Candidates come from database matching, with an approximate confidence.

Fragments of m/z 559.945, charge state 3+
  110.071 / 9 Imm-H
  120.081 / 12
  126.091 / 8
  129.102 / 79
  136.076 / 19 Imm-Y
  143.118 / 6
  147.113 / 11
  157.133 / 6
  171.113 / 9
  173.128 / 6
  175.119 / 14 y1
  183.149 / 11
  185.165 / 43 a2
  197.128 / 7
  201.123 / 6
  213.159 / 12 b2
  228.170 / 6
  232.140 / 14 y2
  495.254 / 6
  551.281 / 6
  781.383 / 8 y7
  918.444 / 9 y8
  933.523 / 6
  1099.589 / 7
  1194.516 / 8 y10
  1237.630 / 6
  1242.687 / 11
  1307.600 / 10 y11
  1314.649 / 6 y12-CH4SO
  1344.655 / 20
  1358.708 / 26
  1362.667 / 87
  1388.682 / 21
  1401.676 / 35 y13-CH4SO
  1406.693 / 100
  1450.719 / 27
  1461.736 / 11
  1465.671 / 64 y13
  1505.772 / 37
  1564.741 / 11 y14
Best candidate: LVSALM(+15.99)EHYTGLDGR (99%)
Share of listed intensity explained: 33%
Cleavages seen: 8 of 14
Measured neutral mass: 1676.813 Da
Order taken from the database: S3-A4, M6-E7, Y9-D13

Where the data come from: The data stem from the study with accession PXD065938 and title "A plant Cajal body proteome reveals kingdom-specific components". The sample was prepared from Nicotiana benthamiana. The protease here was trypsin. The software merged each recognised isotope cluster into one peak at charge 1.